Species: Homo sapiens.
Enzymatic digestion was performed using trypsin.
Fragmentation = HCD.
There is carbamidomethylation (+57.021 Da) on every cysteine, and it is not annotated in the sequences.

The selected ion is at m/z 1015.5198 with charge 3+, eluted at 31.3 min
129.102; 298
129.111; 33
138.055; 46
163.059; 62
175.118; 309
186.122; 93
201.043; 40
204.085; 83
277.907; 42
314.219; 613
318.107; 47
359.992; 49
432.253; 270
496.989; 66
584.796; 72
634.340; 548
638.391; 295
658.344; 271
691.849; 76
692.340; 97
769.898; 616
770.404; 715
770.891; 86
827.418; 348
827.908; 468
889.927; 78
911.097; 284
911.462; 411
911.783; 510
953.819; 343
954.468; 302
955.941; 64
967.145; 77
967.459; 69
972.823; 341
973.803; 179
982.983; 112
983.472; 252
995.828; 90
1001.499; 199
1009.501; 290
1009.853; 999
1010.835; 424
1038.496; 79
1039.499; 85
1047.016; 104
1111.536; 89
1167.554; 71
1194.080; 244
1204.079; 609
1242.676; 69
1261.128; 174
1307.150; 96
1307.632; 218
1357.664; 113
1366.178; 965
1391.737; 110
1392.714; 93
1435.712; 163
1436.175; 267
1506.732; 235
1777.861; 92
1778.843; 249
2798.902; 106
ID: KGKPNIGQEQPVDDAAEVPQREPEKER
Confidence: near certain
Monoisotopic mass: 3043.5323 Da; Mass error: +1.7 ppm; Protein's organism: Homo sapiens; Stretches of unproven order: K1-G2, P4-I6, G7-Q8, P11-D13, A15-E17, P19-E22, P23-E24, K25-E26
Ions assigned:
1009.85 → prec-NH3³⁺
1366.18 → y24²⁺
770.40 → y13²⁺ iso1
769.90 → y13²⁺
314.22 → b3
1204.08 → y21²⁺
634.34 → y10²⁺
827.42 → y14²⁺
175.12 → y1
638.39 → b6
1009.50 → prec-H2O³⁺
658.34 → y5
432.25 → y3
1194.08 → b22²⁺
1506.73 → b14
1435.71 → b26²⁺
1357.66 → y24-NH3²⁺
982.98 → y17²⁺
1391.74 → b13
1047.02 → y18²⁺
1307.15 → b24²⁺
186.12 → b2
1777.86 → b17
1111.54 → y19²⁺
1038.50 → y18-NH3²⁺
584.80 → y9²⁺